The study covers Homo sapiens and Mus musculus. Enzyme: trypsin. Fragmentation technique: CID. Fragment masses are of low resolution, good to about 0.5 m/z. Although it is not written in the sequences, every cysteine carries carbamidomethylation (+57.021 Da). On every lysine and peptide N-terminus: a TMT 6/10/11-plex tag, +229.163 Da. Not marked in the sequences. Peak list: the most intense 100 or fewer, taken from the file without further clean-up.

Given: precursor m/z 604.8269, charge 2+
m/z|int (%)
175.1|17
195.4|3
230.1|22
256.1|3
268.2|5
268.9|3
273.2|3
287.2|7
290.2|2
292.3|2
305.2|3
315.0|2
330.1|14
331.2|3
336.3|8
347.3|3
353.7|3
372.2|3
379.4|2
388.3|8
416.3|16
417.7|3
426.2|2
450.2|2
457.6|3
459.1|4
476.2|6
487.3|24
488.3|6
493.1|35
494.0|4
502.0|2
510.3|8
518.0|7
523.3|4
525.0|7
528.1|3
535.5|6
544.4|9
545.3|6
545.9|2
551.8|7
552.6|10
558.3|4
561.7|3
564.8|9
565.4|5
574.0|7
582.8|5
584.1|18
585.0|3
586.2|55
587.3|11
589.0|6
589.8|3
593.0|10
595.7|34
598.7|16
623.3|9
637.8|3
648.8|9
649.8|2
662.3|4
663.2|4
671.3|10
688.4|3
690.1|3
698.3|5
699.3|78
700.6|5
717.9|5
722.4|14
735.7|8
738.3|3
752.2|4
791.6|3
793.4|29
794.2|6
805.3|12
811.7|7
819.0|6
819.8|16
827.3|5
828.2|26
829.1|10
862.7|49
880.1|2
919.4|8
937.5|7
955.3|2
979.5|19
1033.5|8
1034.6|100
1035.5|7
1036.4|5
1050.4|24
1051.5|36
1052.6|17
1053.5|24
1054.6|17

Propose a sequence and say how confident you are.
GEAVIYGDR, very high

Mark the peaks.
175.1: y1, 290.2: y2, 347.3: y3, 510.3: y4, 623.3: y5, 722.4: y6, 793.4: y7, 287.2: b1, 416.3: b2, 487.3: b3, 586.2: b4, 699.3: b5, 862.7: b6, 919.4: b7, 1034.6: b8, 330.1: y3-NH3, 595.7: p-H2O(2+), 488.3: b3 iso1, 587.3: b4 iso1, 1035.5: b8 iso1

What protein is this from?
Lysosomal cholesterol signaling protein (GPR155, Q7Z3F1, Homo sapiens), residues 800 to 808 (shared; other genes: 1).

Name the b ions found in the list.
b1, b2, b3, b4, b5, b6, b7 and b8.